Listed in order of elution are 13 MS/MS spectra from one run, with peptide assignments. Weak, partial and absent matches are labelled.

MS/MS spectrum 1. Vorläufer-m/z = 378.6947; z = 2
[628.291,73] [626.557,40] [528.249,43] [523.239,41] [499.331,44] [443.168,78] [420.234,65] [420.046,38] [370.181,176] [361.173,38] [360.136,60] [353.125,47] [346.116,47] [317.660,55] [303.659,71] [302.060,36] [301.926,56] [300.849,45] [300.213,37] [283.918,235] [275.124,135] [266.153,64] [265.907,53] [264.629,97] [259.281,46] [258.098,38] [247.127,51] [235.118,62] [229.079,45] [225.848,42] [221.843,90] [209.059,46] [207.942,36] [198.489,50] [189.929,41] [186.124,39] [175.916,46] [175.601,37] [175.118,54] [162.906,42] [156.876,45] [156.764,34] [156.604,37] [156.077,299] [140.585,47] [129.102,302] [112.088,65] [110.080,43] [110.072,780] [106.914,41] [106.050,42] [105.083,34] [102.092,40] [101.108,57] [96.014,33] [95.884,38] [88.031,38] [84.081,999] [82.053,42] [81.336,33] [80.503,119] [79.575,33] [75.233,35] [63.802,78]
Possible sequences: unknown

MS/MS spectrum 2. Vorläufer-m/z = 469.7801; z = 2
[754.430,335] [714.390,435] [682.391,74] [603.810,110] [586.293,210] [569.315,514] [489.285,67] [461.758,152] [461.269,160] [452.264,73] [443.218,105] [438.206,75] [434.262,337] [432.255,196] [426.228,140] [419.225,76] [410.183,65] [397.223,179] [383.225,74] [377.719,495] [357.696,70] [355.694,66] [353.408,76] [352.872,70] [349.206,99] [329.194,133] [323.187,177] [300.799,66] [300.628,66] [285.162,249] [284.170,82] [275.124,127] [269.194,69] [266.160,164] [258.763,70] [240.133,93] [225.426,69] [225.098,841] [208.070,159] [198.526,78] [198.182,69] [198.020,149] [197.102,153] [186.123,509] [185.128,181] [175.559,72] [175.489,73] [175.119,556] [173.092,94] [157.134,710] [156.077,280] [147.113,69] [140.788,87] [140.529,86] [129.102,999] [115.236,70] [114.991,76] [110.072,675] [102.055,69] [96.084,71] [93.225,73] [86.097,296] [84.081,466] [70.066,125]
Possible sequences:
* ALGKHKER [0.90]
Theoretical neutral mass: 937.5457 Da
Peak assignments:
[754.430,335][y6] [714.390,435][unassigned] [682.391,74][unassigned] [603.810,110][unassigned] [586.293,210][unassigned] [569.315,514][y4] [489.285,67][unassigned] [461.758,152][unassigned] [461.269,160][prec-NH3++] [452.264,73][unassigned] [443.218,105][unassigned] [438.206,75][unassigned] [434.262,337][y7++] [432.255,196][y3] [426.228,140][unassigned] [419.225,76][unassigned] [410.183,65][unassigned] [397.223,179][unassigned] [383.225,74][unassigned] [377.719,495][y6++] [357.696,70][unassigned] [355.694,66][unassigned] [353.408,76][unassigned] [352.872,70][unassigned] [349.206,99][y5++] [329.194,133][unassigned] [323.187,177][unassigned] [300.799,66][unassigned] [300.628,66][unassigned] [285.162,249][y4++] [284.170,82][unassigned] [275.124,127][unassigned] [269.194,69][unassigned] [266.160,164][unassigned] [258.763,70][unassigned] [240.133,93][unassigned] [225.426,69][unassigned] [225.098,841][unassigned] [208.070,159][unassigned] [198.526,78][unassigned] [198.182,69][unassigned] [198.020,149][unassigned] [197.102,153][unassigned] [186.123,509][unassigned] [185.128,181][b2] [175.559,72][unassigned] [175.489,73][unassigned] [175.119,556][y1] [173.092,94][unassigned] [157.134,710][a2] [156.077,280][unassigned] [147.113,69][unassigned] [140.788,87][unassigned] [140.529,86][unassigned] [129.102,999][unassigned] [115.236,70][unassigned] [114.991,76][unassigned] [110.072,675][imm(H)] [102.055,69][imm(E)] [96.084,71][unassigned] [93.225,73][unassigned] [86.097,296][imm(L/I)] [84.081,466][imm(K-NH3)] [70.066,125][unassigned]

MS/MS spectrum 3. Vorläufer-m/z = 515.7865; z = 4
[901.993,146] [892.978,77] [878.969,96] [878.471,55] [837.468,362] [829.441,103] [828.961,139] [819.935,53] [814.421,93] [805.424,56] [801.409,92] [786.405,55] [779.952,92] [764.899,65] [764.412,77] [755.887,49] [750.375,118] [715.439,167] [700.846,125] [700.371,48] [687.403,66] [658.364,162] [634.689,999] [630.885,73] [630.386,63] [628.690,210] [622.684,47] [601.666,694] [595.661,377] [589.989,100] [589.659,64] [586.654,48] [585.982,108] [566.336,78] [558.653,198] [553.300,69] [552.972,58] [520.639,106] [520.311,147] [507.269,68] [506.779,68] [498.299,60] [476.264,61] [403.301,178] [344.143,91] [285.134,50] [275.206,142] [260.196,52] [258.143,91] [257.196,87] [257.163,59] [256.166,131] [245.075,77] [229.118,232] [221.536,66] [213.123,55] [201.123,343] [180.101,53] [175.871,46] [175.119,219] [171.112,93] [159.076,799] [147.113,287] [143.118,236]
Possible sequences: no peptide assigned

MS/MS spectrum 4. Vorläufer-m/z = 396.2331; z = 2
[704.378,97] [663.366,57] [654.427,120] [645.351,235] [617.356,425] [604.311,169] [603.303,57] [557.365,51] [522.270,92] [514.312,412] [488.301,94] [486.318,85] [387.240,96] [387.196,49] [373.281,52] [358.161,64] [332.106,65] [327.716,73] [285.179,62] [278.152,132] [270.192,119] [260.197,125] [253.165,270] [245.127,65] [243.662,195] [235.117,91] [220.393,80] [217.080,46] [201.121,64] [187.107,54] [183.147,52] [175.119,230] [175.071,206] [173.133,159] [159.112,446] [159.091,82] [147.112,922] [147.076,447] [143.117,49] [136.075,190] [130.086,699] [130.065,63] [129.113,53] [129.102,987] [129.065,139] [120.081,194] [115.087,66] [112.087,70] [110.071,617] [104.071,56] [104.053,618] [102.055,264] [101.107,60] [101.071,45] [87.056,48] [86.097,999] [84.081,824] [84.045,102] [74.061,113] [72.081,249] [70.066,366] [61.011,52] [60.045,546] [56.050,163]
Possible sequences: no peptide assigned

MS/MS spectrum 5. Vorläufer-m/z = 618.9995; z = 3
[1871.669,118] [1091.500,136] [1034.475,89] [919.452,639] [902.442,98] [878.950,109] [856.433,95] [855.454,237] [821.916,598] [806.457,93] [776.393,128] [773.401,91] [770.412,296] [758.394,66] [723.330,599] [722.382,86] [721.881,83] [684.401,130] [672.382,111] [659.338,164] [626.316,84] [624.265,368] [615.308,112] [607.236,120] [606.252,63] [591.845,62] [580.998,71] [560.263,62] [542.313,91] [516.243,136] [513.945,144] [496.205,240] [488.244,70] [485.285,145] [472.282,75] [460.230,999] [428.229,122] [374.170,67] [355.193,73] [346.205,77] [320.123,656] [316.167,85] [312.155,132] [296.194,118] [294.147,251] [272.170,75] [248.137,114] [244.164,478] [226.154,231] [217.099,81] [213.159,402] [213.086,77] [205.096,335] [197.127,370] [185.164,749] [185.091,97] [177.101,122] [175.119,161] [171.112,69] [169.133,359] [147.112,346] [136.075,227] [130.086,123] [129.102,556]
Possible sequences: no reliable match
A peptide near this m/z would explain some peaks: FGDPVVQSDM[+15.9949]K [z=2] - y1 = 147.11, b2 = 205.10, y2 = 294.15, b3 = 320.12, y4 = 496.21, b5 = 516.24, y5 = 624.27, y6 = 723.33, y8 = 919.45, y10 = 1091.50

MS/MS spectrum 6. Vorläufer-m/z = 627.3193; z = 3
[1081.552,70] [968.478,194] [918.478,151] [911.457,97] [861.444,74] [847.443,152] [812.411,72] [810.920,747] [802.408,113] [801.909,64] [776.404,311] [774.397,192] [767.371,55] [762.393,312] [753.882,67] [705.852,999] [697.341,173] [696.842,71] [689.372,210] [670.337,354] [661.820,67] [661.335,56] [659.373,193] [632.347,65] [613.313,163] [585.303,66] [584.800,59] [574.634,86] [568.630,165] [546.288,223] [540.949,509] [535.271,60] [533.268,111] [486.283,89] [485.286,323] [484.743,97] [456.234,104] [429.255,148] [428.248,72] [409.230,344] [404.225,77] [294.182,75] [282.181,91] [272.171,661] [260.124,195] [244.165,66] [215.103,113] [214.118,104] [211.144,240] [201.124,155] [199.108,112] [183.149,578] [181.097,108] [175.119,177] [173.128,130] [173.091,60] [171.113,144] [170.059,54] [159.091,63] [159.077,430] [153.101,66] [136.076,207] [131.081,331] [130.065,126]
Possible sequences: no confident match

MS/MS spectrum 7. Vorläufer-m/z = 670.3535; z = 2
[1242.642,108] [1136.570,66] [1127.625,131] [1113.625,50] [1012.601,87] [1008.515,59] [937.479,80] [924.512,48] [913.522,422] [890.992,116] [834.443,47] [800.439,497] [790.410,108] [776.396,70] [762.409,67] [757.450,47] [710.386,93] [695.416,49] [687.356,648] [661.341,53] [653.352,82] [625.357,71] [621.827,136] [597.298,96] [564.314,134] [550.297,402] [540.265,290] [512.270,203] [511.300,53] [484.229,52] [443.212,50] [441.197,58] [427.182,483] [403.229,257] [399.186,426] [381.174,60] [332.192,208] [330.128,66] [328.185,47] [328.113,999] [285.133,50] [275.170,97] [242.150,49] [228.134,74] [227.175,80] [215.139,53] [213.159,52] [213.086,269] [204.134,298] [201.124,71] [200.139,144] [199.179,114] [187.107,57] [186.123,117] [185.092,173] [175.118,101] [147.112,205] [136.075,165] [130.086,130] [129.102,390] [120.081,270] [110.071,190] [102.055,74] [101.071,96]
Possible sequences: not identified

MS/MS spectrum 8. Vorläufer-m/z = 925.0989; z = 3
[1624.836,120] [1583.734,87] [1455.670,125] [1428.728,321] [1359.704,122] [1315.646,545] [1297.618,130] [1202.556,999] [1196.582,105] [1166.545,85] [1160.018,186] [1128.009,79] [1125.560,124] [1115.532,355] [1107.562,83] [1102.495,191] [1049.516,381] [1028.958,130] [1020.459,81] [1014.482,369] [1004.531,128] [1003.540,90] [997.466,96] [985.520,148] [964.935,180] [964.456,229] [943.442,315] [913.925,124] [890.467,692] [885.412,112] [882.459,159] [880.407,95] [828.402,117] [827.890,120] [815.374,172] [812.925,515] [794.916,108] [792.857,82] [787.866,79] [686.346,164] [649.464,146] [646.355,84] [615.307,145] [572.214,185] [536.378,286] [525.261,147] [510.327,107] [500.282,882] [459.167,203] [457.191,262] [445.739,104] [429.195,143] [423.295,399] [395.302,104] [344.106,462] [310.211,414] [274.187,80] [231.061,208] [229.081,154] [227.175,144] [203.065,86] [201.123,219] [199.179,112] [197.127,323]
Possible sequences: none found
A peptide near this m/z would explain some peaks: LLPVLLSTAQEADPEVR [z=2] - b2 = 227.18, y2 = 274.19, b4 = 423.30, y4 = 500.28, b5 = 536.38, y5 = 615.31, b6 = 649.46, y6 = 686.35, y8 = 943.44, y9 = 1014.48, y10 = 1115.53, y12 = 1315.65, y13 = 1428.73

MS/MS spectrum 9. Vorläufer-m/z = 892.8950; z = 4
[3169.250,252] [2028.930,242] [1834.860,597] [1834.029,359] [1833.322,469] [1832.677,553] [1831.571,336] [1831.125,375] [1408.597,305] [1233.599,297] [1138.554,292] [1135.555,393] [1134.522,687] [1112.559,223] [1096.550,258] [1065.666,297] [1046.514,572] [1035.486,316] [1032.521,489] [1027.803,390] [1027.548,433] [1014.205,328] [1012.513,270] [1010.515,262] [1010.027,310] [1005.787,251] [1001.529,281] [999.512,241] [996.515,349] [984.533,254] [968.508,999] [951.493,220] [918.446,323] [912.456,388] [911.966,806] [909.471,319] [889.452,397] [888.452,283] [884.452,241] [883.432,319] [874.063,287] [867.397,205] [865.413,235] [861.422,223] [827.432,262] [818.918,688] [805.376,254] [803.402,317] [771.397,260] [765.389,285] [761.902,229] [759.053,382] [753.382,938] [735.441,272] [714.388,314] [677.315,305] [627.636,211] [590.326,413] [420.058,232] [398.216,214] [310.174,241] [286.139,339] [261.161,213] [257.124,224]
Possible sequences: no peptide assigned

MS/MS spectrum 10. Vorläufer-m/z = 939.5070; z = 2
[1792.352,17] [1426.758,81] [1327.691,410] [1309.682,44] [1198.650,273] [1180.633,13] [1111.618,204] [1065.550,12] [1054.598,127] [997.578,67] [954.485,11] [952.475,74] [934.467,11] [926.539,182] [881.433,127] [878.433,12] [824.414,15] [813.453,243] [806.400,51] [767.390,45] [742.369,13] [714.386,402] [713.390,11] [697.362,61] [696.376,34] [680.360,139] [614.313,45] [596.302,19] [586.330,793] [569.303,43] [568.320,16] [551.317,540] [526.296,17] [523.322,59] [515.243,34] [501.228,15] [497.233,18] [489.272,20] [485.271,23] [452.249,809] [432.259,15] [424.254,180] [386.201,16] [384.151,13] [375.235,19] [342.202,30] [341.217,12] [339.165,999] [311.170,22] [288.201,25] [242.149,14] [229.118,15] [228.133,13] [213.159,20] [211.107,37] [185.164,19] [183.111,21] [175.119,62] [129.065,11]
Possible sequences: unknown

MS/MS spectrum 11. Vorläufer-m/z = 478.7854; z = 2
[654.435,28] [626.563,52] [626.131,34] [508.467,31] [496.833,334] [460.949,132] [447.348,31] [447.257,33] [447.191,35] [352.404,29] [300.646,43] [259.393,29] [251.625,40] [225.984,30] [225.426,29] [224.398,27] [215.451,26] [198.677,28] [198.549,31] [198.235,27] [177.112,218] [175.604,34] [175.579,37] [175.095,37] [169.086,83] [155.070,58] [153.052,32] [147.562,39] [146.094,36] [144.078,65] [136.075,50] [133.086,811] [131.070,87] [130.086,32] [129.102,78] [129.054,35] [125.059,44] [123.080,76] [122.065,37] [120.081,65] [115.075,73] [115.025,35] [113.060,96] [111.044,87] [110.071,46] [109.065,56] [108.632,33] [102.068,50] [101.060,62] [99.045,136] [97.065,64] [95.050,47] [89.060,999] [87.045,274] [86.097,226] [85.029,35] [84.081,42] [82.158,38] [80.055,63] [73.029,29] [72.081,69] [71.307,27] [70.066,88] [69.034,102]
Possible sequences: no reliable match

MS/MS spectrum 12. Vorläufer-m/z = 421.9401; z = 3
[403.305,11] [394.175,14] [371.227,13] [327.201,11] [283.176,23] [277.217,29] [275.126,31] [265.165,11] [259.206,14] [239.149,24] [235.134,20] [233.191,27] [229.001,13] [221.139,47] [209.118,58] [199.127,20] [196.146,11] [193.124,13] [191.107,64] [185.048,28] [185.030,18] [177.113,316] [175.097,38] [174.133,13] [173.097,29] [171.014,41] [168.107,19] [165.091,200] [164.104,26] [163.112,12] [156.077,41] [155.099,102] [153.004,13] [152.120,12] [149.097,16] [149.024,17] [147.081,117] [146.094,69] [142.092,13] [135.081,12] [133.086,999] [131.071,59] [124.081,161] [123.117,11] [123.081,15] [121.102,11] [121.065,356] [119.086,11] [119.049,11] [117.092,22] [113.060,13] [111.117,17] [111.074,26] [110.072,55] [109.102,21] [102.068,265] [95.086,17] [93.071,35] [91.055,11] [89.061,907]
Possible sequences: unidentified

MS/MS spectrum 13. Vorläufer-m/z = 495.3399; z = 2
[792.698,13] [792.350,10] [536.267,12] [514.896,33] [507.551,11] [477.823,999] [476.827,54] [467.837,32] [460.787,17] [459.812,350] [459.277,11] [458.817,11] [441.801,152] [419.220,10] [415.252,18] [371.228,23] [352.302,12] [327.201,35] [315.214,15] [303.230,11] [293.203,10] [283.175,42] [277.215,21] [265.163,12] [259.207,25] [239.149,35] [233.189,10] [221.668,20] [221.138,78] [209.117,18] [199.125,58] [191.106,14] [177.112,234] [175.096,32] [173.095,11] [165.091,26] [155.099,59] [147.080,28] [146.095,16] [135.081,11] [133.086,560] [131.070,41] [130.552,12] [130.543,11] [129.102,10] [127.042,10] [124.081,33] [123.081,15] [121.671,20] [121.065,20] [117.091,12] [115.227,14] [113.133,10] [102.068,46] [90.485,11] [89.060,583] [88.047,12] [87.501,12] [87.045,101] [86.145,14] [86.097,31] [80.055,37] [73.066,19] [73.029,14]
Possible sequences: no reliable match

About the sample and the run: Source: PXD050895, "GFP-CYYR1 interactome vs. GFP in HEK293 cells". The sample originates from Homo sapiens. Conditions of this sample: strain: HEK293; material: cell lysate; extract: GFP-Trap affinity pull-down. Proteolysis was carried out with trypsin. MS instrument: Q Exactive HF-X | fragmentation: HCD.